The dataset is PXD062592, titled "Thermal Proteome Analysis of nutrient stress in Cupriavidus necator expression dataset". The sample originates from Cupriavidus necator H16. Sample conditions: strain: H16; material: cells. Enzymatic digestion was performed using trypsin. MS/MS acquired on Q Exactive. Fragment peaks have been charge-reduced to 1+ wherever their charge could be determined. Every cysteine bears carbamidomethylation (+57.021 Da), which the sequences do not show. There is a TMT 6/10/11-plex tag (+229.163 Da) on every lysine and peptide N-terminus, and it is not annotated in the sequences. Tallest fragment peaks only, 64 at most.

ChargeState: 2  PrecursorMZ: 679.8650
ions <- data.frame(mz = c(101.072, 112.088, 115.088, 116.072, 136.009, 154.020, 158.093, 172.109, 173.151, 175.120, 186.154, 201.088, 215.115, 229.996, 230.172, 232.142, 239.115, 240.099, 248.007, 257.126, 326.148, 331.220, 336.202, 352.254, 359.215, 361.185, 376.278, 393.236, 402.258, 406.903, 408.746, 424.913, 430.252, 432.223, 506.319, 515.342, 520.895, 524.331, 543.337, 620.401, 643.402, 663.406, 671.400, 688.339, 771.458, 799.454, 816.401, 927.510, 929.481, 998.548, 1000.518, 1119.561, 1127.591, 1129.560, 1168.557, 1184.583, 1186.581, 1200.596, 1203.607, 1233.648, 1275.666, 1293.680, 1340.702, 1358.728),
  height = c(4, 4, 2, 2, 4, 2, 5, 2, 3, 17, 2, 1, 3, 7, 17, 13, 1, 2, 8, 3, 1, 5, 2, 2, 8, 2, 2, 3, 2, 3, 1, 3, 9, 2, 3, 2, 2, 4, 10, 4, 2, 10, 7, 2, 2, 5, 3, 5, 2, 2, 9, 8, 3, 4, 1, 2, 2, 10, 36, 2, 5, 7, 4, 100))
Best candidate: EALQQQAEGR (almost certain, 99%)
PTMs: only the fixed ones; Molecular formula: C53[13C]4H96N17[15N]O20; Precursor error: +0.1 ppm; Explained intensity: 61%; Measured neutral mass: 1357.715 Da
Peak assignments:
- y1, 175.120
- y2, 232.142
- y3, 361.185
- y4, 432.223
- y6, 688.339
- y7, 816.401
- y8, 929.481
- y9, 1000.518
- b1, 359.215
- b2, 430.252
- b3, 543.337
- b4, 671.400
- b5, 799.454
- b6, 927.510
- b7, 998.548
- b8, 1127.591
- y1-NH3, 158.093
- y2-NH3, 215.115
- a1, 331.220
- a2, 402.258
- a3, 515.342
- a4, 643.402
- a5, 771.458
- precursor, 1358.728
- imm Q, 101.072
- imm R-NH3, 112.088
- intact tag, 230.172